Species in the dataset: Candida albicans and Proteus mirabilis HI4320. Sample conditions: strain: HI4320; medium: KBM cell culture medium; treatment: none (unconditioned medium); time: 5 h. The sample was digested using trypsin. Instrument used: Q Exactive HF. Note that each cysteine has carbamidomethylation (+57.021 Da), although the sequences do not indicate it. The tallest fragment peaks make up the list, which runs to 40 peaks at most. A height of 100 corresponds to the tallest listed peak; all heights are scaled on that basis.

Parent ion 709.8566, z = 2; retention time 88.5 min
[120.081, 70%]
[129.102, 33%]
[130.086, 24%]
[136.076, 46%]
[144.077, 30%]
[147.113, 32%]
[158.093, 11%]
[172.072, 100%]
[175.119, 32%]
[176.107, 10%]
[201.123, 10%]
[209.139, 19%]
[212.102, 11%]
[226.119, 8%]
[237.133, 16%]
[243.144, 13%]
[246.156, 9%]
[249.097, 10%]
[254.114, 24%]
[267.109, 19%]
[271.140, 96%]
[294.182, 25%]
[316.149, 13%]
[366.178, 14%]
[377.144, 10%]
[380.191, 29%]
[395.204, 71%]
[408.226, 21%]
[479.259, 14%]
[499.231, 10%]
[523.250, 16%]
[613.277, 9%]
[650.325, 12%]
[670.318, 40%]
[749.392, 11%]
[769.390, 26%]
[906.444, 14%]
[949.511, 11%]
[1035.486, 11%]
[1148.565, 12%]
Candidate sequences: {"NGVIEHVFDNFK": "almost certain"}
Theoretical neutral mass: 1417.6990 Da
Precursor error: -0.3 ppm
Share of listed intensity explained: 76%
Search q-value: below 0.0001
Protein match: thioredoxin-dependent peroxiredoxin (bcp, B4EY80)
Position in protein: 129-140
Precursor neutral mass: 1417.699 Da
Residues whose order the peaks leave open: N1-G2
Assignments:
172.072 → b2
271.140 → b3
120.081 → imm. F
670.318 → y5
129.102 → y1-H2O
147.113 → y1
144.077 → a2
380.191 → internal IEH
769.390 → y6
294.182 → y2
254.114 → b3-NH3
130.086 → y1-NH3
408.226 → y3
209.139 → internal HV-CO
267.109 → internal EH
237.133 → internal HV
523.250 → y4
906.444 → y7
366.178 → internal EHV
479.259 → internal VIEH
243.144 → a3
650.325 → b6
1148.565 → y9
1035.486 → y8
749.392 → b7
377.144 → internal FDN
499.231 → internal HVFD
249.097 → internal EH-H2O